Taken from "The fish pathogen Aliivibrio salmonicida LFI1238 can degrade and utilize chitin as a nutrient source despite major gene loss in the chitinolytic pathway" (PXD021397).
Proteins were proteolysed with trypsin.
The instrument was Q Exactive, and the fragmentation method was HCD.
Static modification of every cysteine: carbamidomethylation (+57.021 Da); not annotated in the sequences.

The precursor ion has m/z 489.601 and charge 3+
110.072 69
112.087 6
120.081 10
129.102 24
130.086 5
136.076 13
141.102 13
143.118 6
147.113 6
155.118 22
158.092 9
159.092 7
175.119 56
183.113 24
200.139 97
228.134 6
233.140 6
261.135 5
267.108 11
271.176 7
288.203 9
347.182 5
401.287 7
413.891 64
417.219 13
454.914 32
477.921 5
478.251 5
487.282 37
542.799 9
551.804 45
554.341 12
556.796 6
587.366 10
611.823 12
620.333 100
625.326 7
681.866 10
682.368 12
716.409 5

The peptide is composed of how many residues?
It has 11 residues.

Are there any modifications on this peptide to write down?
Negative.

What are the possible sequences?
NIHETREWILR
Estimated probability: 99%
Not ruled out: nothing close

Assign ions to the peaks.
620.333 is y(9)++, 200.139 is a(2), 110.072 is immonium H, 413.891 is y(9)+++, 175.119 is y(1), 551.804 is y(8)++, 487.282 is y(7)++, 611.823 is y(9)-NH3++, 267.108 is internal-HE, 587.366 is y(4), 288.203 is y(2), 542.799 is y(8)-H2O++, 158.092 is y(1)-NH3, 401.287 is y(3), 159.092 is immonium W, 271.176 is y(2)-NH3, 112.087 is immonium R-NH3, 228.134 is b(2), 716.409 is y(5), 347.182 is b(3)-H2O